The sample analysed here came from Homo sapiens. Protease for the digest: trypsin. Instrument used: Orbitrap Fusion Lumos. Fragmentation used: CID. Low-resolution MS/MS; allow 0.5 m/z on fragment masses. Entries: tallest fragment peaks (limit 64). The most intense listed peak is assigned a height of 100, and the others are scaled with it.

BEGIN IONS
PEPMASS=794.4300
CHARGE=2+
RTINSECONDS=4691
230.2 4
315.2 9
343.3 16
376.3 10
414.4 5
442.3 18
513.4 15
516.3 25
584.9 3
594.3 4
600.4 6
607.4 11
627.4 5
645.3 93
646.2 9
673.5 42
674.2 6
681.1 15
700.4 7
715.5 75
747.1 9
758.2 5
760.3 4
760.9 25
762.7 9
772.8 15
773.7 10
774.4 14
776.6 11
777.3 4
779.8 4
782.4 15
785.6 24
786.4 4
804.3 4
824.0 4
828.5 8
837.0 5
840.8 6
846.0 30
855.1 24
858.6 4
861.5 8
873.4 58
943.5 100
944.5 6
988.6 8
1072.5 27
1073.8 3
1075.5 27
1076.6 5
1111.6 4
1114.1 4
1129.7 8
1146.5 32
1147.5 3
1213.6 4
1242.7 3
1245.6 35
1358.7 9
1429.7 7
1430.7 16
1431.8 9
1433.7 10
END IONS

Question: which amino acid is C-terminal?
It is arginine (R).

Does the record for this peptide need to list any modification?
Yes, it has a TMT 6/10/11-plex tag on the N-terminus.

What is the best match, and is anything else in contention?
[TMT6plex]-LVASDLDEGLNGR (confidence 0.99)

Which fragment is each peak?
315.2 (a1); 343.3 (b1); 414.4 (a2); 442.3 (b2); 513.4 (b3); 516.3 (y5); 600.4 (b4); 627.4 (y6-H2O); 645.3 (y6); 646.2 (y6 isotope); 715.5 (b5); 760.3 (y7); 785.6 (prec-H2O++); 828.5 (b6); 873.4 (y8); 943.5 (b7); 944.5 (b7 isotope); 988.6 (y9); 1072.5 (b8); 1075.5 (y10); 1076.6 (y10 isotope); 1111.6 (b9-H2O); 1129.7 (b9); 1146.5 (y11); 1147.5 (y11 isotope); 1242.7 (b10); 1245.6 (y12)

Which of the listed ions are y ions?
y5, y6, y7, y8, y9, y10, y11 and y12.

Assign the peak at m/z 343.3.
The peak at m/z 343.3 comes from b1, that is, the first residue (L), charge 1+.

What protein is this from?
Protocadherin Fat 2 (FAT2, Q9NYQ8), residues 1266 to 1278.